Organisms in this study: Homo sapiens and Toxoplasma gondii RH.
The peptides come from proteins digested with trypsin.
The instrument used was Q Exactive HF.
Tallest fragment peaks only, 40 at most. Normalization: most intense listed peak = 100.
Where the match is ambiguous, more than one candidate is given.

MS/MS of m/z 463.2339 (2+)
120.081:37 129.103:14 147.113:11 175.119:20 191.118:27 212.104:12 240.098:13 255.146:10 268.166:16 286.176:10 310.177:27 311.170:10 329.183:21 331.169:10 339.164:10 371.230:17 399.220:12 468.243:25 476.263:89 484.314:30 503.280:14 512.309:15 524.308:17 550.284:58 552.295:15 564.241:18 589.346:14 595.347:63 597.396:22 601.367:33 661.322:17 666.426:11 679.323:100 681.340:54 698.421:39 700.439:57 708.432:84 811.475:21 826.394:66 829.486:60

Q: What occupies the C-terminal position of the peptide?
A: Arginine, i.e. R.

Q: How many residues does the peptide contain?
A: 7 residues long.

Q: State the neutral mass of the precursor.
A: The m/z less the proton mass (1.00728), all multiplied by 2, is 924.453 Da.

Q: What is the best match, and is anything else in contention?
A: VFEMFPR [99%]

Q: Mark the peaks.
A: 175.12 y1; 550.28 y4; 679.32 y5; 826.39 y6; 255.15 y2-NH3; 661.32 y5-H2O; 120.08 imm F
Looks chimeric with: LKELLPNV, charge 2, m/z 463.29; its peaks: 329.18 y3; 371.23 b3; 484.31 b4; 597.40 b5